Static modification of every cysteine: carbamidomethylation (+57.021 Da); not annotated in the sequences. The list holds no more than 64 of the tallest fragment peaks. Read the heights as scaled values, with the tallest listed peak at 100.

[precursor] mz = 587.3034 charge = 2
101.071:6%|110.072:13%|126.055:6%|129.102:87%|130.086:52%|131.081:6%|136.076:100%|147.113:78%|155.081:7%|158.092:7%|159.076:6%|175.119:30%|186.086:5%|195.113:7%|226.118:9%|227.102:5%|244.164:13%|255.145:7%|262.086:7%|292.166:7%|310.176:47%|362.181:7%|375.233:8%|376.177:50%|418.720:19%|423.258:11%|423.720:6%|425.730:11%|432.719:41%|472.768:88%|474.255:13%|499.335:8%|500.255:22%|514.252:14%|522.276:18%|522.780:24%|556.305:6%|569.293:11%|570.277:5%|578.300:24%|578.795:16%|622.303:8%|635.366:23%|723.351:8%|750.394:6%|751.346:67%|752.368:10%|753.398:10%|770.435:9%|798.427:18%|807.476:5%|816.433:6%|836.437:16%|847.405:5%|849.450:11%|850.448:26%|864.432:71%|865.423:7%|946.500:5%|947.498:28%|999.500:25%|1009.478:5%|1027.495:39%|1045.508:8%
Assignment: GGDHRVELYK
Match confidence: near certain
Lower-ranked matches: none
Mods: none
Chemical formula: C51H80N16O16
Calculated monoisotopic mass: 1172.5938 Da
Error: -1.3 ppm
Matched intensity: 68%
Bond coverage: 6 of 9
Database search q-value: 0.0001
From protein: Lysophosphatidylserine lipase ABHD12 (Abhd12, Q99LR1)
Position in protein: 182-191
Species: Mus musculus
Measured neutral mass: 1172.592 Da
Order not shown by the fragments: G1-D3, R5-V6
Marked peaks: 110.072 [immonium H], 129.102 [y1-H2O], 130.086 [y1-NH3], 136.076 [immonium Y], 147.113 [y1], 292.166 [y2-H2O], 310.176 [y2], 376.177 [b7^2], 423.258 [y3], 432.719 [b8^2], 472.768 [y7^2], 514.252 [b9^2], 522.276 [int(HRVE)], 578.300 [precursor-H2O^2], 578.795 [precursor-NH3^2], 622.303 [b6], 723.351 [a7], 751.346 [b7], 807.476 [y6], 836.437 [a8], 847.405 [b8-NH3], 864.432 [b8], 999.500 [a9], 1009.478 [b9-H2O], 1027.495 [b9]

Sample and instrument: Sample origin: Mus musculus. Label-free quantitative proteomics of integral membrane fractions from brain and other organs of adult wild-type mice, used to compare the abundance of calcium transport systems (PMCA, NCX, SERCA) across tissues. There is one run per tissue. Digestion of the proteins employed trypsin.